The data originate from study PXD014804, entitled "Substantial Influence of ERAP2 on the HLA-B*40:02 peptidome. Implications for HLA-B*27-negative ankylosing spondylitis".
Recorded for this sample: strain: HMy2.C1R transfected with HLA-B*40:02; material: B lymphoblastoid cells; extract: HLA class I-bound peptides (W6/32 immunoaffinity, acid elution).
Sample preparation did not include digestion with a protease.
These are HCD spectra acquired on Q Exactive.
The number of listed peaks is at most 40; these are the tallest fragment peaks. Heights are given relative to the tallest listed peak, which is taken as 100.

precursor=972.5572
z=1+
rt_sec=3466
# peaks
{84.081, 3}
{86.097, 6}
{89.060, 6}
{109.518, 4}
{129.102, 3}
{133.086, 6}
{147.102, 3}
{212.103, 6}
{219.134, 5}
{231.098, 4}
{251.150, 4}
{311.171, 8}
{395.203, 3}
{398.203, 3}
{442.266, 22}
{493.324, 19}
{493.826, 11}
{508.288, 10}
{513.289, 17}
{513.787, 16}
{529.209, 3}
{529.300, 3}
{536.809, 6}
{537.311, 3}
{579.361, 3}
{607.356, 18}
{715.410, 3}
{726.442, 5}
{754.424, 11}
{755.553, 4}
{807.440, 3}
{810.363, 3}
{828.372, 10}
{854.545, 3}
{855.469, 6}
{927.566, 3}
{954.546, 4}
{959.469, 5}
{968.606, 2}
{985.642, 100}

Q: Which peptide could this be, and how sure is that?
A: KEHLVFTV
Est. probability: 90%
Also possible: none in contention

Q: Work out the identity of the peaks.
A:
84.08	K-NH3 immonium
86.10	L/I immonium
219.13	y2
395.20	b3
508.29	b4
579.36	a5
607.36	b5
715.41	y6
754.42	b6
855.47	b7
954.55	prec-H2O

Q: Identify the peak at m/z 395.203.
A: The ion observed at m/z 395.203 is b3. It represents the first 3 residues (KEH), charge 1+.

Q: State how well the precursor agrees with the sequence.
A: Using the theoretical m/z of 972.5513, one obtains an error of +6.1 ppm.